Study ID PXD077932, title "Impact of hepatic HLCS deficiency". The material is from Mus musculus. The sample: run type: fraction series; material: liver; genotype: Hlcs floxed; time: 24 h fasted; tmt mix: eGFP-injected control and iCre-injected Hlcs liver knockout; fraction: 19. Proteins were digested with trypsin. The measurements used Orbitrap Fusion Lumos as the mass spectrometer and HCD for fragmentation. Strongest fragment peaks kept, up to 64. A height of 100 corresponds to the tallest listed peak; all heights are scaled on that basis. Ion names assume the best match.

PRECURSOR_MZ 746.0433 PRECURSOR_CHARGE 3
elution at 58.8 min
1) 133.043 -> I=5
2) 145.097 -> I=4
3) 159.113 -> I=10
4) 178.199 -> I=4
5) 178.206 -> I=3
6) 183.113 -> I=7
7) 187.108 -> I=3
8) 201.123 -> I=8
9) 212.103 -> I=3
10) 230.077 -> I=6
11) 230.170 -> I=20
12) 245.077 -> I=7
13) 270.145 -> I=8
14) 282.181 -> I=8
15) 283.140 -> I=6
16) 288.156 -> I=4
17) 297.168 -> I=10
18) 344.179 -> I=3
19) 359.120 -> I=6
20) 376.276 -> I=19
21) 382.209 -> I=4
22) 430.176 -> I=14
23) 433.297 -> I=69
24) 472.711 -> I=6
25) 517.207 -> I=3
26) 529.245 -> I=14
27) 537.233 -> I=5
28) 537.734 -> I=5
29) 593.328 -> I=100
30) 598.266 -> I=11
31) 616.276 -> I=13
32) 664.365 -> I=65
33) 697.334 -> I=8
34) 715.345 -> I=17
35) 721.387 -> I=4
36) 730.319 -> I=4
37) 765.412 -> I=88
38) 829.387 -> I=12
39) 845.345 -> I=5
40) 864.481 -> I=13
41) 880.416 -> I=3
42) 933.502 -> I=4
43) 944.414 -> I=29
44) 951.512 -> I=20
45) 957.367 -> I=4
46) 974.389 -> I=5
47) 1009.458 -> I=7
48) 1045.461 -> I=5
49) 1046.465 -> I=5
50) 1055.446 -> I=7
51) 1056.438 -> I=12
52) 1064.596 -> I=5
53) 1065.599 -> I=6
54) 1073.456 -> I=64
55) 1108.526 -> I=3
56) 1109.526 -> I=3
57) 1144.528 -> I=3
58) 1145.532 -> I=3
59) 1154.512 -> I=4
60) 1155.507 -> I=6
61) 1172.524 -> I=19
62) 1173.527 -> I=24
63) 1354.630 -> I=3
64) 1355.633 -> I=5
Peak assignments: {"y1 +K(tmt)": 376.276, "y2 +G": 433.297, "y3 +C(cam)": 593.328, "y3^2+": 297.168, "y4 +A": 664.365, "y5 +T": 765.412, "y6 +V": 864.481, "y7 +S": 951.512, "y8 +L": 1064.596, "b4": 382.209, "b5 +M(ox)": 529.245, "b6 +S": 616.276, "b7 +V": 715.345, "b8 +N": 829.387, "b9 +D": 944.414, "b10 +E": 1073.456, "b11 +V": 1172.524, "y7-H2O": 933.502, "b6-H2O": 598.266, "b7-H2O": 697.334, "b9-CH4SO": 880.416, "b10-CH4SO": 1009.458, "b10-H2O": 1055.446, "b10-NH3": 1056.438, "b11-CH4SO": 1108.526, "b11-H2O": 1154.512, "b11-NH3": 1155.507, "b13-H2O": 1354.630, "a10": 1045.461, "a11": 1144.528, "internal-SV-CO": 159.113, "internal-LS-H2O": 183.113, "internal-SV": 187.108, "internal-LS": 201.123, "internal-PN": 212.103, "internal-ND": 230.077, "internal-DE": 245.077, "internal-SVT-H2O": 270.145, "internal-PNA": 283.140, "internal-SVT": 288.156, "internal-NDE": 359.120, "internal-PNAM(ox)": 430.176, "internal-PNAM(ox)S": 517.207, "C(cam) immonium": 133.043, "cleaved tag": 230.170, "a10 M+1": 1046.465, "y8 M+1": 1065.599, "b11-CH4SO M+1": 1109.526, "a11 M+1": 1145.532, "b11 M+1": 1173.527, "b13-H2O M+1": 1355.633}
Rank 1: VPNAM(ox)SVNDEVLSVTAC(cam)GK(tmt) [confident]
Modifications: oxidation on M5, carbamidomethylation on C17 and a TMT 6/10/11-plex tag on K19
Molecular formula: C90[13C]4H159N24[15N]O33S2
Calculated monoisotopic mass: 2235.1078 Da
Intensity explained: 93%
Cleavages seen: 15 of 18
Protein match: Murinoglobulin-1 (Mug1, P28665)
Neutral mass: 2235.108 Da
Order not shown by the fragments: V1-A4